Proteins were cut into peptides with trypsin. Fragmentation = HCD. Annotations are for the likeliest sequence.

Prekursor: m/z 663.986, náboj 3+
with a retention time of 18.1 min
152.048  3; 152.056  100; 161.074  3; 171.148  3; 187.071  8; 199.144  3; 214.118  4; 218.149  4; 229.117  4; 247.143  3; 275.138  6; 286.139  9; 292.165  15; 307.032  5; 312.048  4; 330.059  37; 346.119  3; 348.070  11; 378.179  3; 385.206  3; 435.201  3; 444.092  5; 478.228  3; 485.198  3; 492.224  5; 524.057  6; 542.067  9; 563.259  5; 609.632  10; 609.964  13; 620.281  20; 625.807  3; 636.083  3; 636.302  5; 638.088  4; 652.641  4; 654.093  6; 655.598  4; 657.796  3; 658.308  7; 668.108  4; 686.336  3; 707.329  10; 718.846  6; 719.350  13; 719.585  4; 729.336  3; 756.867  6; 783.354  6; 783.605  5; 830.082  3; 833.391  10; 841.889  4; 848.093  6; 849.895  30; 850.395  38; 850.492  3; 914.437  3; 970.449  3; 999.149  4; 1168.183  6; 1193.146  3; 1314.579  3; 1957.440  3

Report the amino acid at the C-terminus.
Lysine, i.e. K.

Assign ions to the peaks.
y2	218.149
b2-NH3	275.138
int(GEV)	286.139
b2	292.165
int(AGGC[Carbamidomethyl])	346.119
y3	378.179
int(GEVV)	385.206
y4	435.201
b4	478.228
y5	492.224
y6	563.259
y18 3+	609.632
y18 3+ M+1	609.964
y7	620.281
b11 2+	636.302
y13 2+	657.796
parent-NH3 3+	658.308
y14 2+	707.329
y8	719.350
y15 2+	756.867
y9	833.391
y17 2+	849.895
y17 2+ M+1	850.395
y10	970.449
y13	1314.579

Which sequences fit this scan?
YKGEVVENTHNVGAGGC[Carbamidomethyl]AK
Estimated probability: 99%